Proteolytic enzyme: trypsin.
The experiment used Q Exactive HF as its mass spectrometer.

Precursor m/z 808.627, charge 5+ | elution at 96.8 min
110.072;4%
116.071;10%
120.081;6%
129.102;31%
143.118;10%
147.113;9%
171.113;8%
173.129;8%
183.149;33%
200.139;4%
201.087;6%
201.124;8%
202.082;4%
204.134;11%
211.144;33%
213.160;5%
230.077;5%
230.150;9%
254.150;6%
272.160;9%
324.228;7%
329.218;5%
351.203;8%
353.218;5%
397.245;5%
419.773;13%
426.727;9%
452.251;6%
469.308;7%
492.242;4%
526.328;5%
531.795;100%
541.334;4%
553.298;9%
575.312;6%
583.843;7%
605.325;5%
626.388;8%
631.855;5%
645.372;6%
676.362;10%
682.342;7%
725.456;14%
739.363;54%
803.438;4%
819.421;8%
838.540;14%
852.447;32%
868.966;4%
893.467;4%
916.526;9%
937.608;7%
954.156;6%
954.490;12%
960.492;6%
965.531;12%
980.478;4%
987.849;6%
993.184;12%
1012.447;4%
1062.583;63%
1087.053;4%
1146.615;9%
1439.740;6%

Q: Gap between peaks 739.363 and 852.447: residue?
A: Spacing 113.084 -> leucine or isoleucine (L/I), residue mass 113.084.

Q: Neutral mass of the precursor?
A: Neutral mass: 4038.099 Da; formula: (m/z − 1.00728) × 5.

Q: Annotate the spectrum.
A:
y1 +K: 147.113
y2 +G: 204.134
y3 +F: 351.203
y4 +T: 452.251
y5 +T: 553.298
y6 +E: 682.342
y7 +G: 739.363
y8 +I: 852.447
y8++: 426.727
y9 +L: 965.531
y10 +P: 1062.583
y10++: 531.795
y21++: 1087.053
b2 +VT: 201.124
b3 +K: 329.218
b6 +PTV: 626.388
b7 +V: 725.456
b8 +L: 838.540
b8++: 419.773
b9 +V: 937.608
b9++: 469.308
b10++ +N: 526.328
b11++ +D: 583.843
b29++: 1439.740
b30+++ +V: 993.184
y1-H2O: 129.102
b18-NH3++: 868.966
a2: 173.129
IG-CO internal: 143.118
IG internal: 171.113
PL-CO internal: 183.149
AE internal: 201.087
SN internal: 202.082
PL internal: 211.144
VL internal: 213.160
ND internal: 230.077
TK internal: 230.150
PLI internal: 324.228
PTVV internal: 397.245
imm. H: 110.072
imm. F: 120.081

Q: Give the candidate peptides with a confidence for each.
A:
  VTKPTVVLVNDGTASAAEIMAAALHESSNVPLIGETTFGK	0.99

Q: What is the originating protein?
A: Carboxy-terminal processing protease CtpA (ctpA, O34666), residues 283 to 322.

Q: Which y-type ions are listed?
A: y1, y2, y3, y4, y5, y6, y7, y8, y9, y10 and y21.